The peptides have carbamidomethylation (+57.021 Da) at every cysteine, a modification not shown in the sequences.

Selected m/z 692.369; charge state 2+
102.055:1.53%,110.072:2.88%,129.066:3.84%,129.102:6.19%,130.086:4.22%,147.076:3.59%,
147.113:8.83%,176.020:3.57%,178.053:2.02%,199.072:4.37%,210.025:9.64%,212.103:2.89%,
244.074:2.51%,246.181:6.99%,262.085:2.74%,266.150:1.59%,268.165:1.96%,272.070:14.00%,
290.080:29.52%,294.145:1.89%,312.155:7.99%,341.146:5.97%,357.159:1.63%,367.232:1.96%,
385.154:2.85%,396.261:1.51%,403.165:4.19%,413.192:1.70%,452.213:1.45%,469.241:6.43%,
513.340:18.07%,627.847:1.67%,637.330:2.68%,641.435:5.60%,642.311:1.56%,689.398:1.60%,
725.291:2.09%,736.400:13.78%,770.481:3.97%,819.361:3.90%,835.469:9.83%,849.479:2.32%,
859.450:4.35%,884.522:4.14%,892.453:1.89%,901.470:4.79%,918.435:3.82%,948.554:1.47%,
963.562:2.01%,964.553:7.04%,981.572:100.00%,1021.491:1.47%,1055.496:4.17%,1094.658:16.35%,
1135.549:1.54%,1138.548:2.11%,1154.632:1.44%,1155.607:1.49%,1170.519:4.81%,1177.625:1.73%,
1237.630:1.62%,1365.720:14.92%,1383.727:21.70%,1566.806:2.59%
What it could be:
- ECLPNEKPAVVK, very strong
Modifications: only the fixed ones
Molecular formula: C60H102N16O19S
Calculated monoisotopic mass: 1382.7228 Da
Intensity explained: 69%
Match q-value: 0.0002
Source protein: Ribosomal protein S19, putative (ACA1_067910, L8HD98)
Taxon: Acanthamoeba castellanii
Precursor neutral mass: 1382.723 Da
Residues the ladder does not order: P8-V10
Fragment matches:
ion	m/z
a1	102.055
y1-H2O	129.102
y1-NH3	130.086
y1	147.113
int. PN	212.103
y2	246.181
a2	262.085
int. PAV	268.165
b2-H2O	272.070
b2	290.080
int. PNE	341.146
int. PAVV	367.232
b3-H2O	385.154
int. KPAV	396.261
b3	403.165
int. PNEK	469.241
y5	513.340
y11^2	627.847
int. PNEKPA	637.330
y6	641.435
b6-H2O	725.291
y7	770.481
y8	884.522
y9-H2O	963.562
y9-NH3	964.553
y9	981.572
y10	1094.658
b10	1138.548
b11	1237.630
parent	1383.727

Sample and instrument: Organism(s): Acanthamoeba castellanii str. Neff. Cleavage enzyme: trypsin.